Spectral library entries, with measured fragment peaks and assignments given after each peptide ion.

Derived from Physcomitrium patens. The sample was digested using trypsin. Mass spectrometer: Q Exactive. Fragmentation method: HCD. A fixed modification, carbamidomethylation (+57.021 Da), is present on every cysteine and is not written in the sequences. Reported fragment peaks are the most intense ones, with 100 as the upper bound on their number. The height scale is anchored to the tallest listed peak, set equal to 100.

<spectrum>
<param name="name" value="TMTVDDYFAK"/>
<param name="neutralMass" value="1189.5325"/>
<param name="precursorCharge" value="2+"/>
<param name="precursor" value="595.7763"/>
<mass_to_charge>101.071 104.053 113.071 120.081 121.077 122.891 129.102 131.096 136.076 137.072 147.113 157.097 173.091 173.128 201.123 205.100 217.133 218.151 233.094 285.232 316.132 365.216 460.821 528.276 536.238 541.180 643.313 758.336 837.359 857.407 958.451 1088.561</mass_to_charge>
<int>11 9 6 21 7 6 17 5 24 8 12 100 6 19 19 60 9 12 27 6 11 18 6 8 7 8 9 27 8 14 35 7</int>
<ann>"" "Imm-M" "" "Imm-F" "" "" "y1-18" "" "Imm-Y" "" "y1" "" "" "" "y2-17" "a2" "" "y2" "b2" "" "b3-18" "y3" "" "y4" "y9-18^2" "" "y5" "y6" "" "y7" "y8" ""</ann>
</spectrum>
Confidence: high, 99%

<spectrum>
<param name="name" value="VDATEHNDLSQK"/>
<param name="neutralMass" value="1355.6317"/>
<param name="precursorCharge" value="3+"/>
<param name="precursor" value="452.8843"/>
<mass_to_charge>101.071 102.055 110.072 113.063 129.102 130.086 141.102 145.097 147.113 149.108 155.081 159.076 169.097 173.128 175.118 179.107 181.323 187.072 187.108 201.124 212.102 213.087 215.103 217.132 235.082 240.133 248.160 252.109 257.159 258.144 267.110 268.304 275.172 319.196 362.204 387.153 409.706 418.219 421.210 461.147 461.271 475.287 476.728 477.229 485.733 536.255 544.792 559.247 563.268 571.773 590.307 620.285 629.289 668.254 704.353 705.343 721.330 738.381 781.347 783.287 841.413 868.393 896.369 965.402 966.399 970.454 1215.435 1299.480</mass_to_charge>
<int>10 6 23 8 41 21 4 5 34 5 6 12 25 100 4 5 4 10 27 22 6 4 20 4 6 5 10 10 10 13 4 4 6 6 14 5 8 28 15 6 10 8 6 8 8 18 5 5 8 28 7 12 33 9 14 55 5 13 6 15 15 5 7 5 5 7 4 5</int>
<ann>"Imm-Q" "Imm-E" "Imm-H" "" "y1-18" "y1-17" "" "" "y1" "" "" "" "" "" "" "" "" "" "a2" "" "" "" "b2" "" "" "" "" "" "y2-18" "a3" "" "" "y2" "" "y3" "" "" "" "y7^2" "" "" "y4" "y8-18^2" "" "y8^2" "y9^2" "" "" "y10-17^2" "y10^2" "y5" "y11-18^2" "y11^2" "" "y6" "" "" "" "" "" "y7" "" "" "" "" "y8" "" ""</ann>
</spectrum>
Confidence: high, 99%

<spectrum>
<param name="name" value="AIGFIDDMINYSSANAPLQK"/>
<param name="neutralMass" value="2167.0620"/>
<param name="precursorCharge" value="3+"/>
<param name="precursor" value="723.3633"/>
<mass_to_charge>104.053 109.865 120.081 121.078 131.071 133.086 136.076 147.113 154.504 157.133 177.113 185.128 185.144 191.065 200.140 201.355 205.098 213.001 213.138 242.150 244.883 247.107 250.120 257.161 258.145 275.170 304.129 321.171 331.215 339.202 361.223 389.217 393.208 427.388 454.744 475.184 485.309 494.299 556.341 607.711 658.387 670.389 741.430 828.459 842.496 863.394 915.489 939.560 1090.513 1381.882 1459.741 1758.816 1974.579</mass_to_charge>
<int>15 8 16 19 8 100 97 9 7 56 15 34 8 6 7 8 18 6 12 15 8 25 12 8 11 6 15 14 40 26 14 12 8 8 6 11 63 7 8 7 9 17 12 32 10 10 22 50 9 9 8 8 9</int>
<ann>"Imm-M" "" "Imm-F" "" "" "" "Imm-Y" "y1" "" "a2" "" "b2" "" "" "" "" "internal GF" "" "" "b3" "" "" "" "y2-18" "y2-17" "y2" "" "" "" "internal PLQ" "a4" "b4" "" "" "" "internal IDDM" "y4" "" "y5" "" "" "y6" "y7" "y8" "" "b8" "y9" "" "b10" "" "" "" ""</ann>
</spectrum>
Confidence: high, 99%

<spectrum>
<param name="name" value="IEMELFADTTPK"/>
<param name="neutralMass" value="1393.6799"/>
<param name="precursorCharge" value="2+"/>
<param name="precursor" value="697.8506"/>
<mass_to_charge>104.053 120.081 128.952 134.226 170.907 171.937 185.143 189.850 215.139 218.714 242.111 243.133 244.165 246.091 261.089 303.644 308.052 374.174 472.277 632.329 656.305 779.392 797.629 806.398 892.475 1152.564 1154.578 1204.696</mass_to_charge>
<int>24 40 17 18 17 18 22 21 61 21 18 100 65 23 51 19 19 25 39 27 28 38 22 30 56 29 21 23</int>
<ann>"Imm-M" "Imm-F" "" "" "" "" "" "" "a2" "" "" "b2" "y2" "" "internal EM" "" "" "b3" "" "y6" "" "y7" "" "" "y8" "y10" "" ""</ann>
</spectrum>
Confidence: high, 99%

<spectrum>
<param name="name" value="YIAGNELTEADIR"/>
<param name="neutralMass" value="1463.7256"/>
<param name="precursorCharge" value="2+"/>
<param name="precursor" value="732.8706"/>
<mass_to_charge>101.415 105.066 120.081 121.433 129.066 136.076 137.072 147.113 175.119 198.129 215.560 233.092 244.092 249.159 271.176 273.515 277.153 288.203 299.658 336.170 337.165 348.191 357.175 467.073 474.269 478.724 495.686 598.315 603.306 704.361 705.355 817.440 946.476 955.432 1003.483 1017.912 1060.513 1117.562 1188.590</mass_to_charge>
<int>3 4 4 4 4 77 7 4 7 4 4 5 6 100 4 3 29 54 4 6 4 8 5 5 6 4 4 5 12 27 5 20 12 10 4 5 6 23 64</int>
<ann>"" "" "" "" "internal AG" "Imm-Y" "" "" "y1" "" "" "" "internal NE" "a2" "y2-17" "" "b2" "y2" "" "" "" "b3" "internal NEL" "" "y4" "" "" "" "y5" "y6" "" "y7" "y8" "" "" "" "y9" "y10" "y11"</ann>
</spectrum>
Confidence: high, 99%